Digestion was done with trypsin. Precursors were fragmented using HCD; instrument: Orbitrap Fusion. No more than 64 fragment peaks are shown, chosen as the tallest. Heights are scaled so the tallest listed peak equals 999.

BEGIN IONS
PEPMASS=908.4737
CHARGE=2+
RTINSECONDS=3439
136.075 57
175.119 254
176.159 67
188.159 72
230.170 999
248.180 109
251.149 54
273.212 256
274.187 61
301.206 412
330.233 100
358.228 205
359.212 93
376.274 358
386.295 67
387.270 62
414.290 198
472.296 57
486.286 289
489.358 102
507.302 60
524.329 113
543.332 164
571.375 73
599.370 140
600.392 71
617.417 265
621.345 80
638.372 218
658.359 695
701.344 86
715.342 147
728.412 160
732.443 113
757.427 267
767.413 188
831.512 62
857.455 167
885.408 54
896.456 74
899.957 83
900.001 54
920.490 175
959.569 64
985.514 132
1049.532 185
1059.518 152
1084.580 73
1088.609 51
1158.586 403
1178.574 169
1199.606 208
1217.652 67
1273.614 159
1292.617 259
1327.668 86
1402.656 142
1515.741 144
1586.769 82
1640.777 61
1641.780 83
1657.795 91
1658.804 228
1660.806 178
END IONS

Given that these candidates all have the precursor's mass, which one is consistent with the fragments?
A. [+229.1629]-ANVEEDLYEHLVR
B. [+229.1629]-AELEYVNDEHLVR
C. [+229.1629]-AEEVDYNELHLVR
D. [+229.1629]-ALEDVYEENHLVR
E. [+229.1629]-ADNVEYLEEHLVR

Option D.

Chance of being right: 99%
Peak identities: immonium Y 136.075, y1 175.119, tag ion 230.170, internal-HL 251.149, a1 273.212, y2 274.187, b1 301.206, a2 386.295, y3 387.270, b2 414.290, y4-NH3 507.302, y4 524.329, b3 543.332, y5-NH3 621.345, y5 638.372, b4 658.359, b10^2+ 715.342, b5 757.427, y6 767.413, y7 896.456, precursor-NH3^2+ 899.957, b6 920.490, b7 1049.532, y8 1059.518, y9 1158.586, b8 1178.574, y10 1273.614, b9 1292.617, y11 1402.656, y12 1515.741